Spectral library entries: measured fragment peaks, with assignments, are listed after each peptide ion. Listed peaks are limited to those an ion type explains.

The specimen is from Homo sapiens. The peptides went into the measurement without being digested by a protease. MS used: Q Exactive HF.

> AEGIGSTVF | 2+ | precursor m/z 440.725
72.082 71 imm V
86.097 100 imm L/I
120.081 76 imm F
166.087 92 y1
173.092 8 a2
201.088 8 b2
258.109 8 b3
265.156 5 y2
300.156 2 internal-EGI
371.194 4 b4
428.216 3 b5
431.719 4 prec-H2O²⁺
497.238 2 b6-H2O
Conf.: 99%

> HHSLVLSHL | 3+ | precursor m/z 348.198
86.097 100 imm L/I
110.072 53 imm H
132.102 4 y1
225.099 24 internal-HS
251.151 7 y2-H2O
269.162 41 y2
275.126 43 b2
338.183 13 y3-H2O
344.146 9 b3-H2O
356.193 20 y3
362.158 22 b3
451.265 5 y4-H2O
457.231 11 b4-H2O
469.279 24 y4
475.242 13 b4
568.348 7 y5
Conf.: 95%

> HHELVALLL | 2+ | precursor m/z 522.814
86.097 100 imm L/I
110.072 4 imm H
132.102 10 y1
245.186 8 y2
275.124 3 b2
517.249 3 b4
616.321 4 b5
687.354 21 b6
800.443 15 b7
Conf.: 99%

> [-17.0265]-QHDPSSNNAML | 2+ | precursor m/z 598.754
84.045 38 a1
86.097 100 imm L/I
87.056 35 imm N
101.072 15 imm Q
104.054 76 imm M
110.072 39 imm H
132.102 20 y1
263.142 20 y2
364.125 28 b3
548.214 25 b5
749.284 22 b7
816.365 45 y8-NH3
863.323 58 b8
934.362 37 b9
Conf.: 99%